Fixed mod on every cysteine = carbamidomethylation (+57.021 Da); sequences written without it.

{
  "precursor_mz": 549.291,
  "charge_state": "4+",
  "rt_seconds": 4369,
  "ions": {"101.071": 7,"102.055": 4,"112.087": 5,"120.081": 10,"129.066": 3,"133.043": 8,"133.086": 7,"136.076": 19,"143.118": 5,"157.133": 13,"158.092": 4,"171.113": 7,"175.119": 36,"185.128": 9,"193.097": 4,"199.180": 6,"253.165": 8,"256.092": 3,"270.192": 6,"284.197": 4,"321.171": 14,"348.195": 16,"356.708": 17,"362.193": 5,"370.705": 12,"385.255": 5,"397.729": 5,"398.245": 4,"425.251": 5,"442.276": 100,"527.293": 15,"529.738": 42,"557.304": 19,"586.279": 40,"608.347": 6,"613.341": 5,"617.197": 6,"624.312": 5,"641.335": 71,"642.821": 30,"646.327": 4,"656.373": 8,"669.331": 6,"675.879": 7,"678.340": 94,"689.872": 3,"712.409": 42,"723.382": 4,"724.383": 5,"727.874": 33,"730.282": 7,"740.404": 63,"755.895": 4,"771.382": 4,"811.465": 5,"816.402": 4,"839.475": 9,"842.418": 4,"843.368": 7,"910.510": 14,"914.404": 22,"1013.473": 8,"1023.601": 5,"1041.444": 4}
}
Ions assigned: no ion series assigned
Peptide: unassigned
Measured neutral mass: 2193.135 Da

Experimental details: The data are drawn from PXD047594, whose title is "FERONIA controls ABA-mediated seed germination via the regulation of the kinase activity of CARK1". The analysed material came from Arabidopsis thaliana. Conditions of this sample: material: immunoprecipitated protein; extract: immunoprecipitation, tryptic digest. Protease: trypsin. Peptides were fragmented with HCD and the spectra were recorded on Q Exactive HF.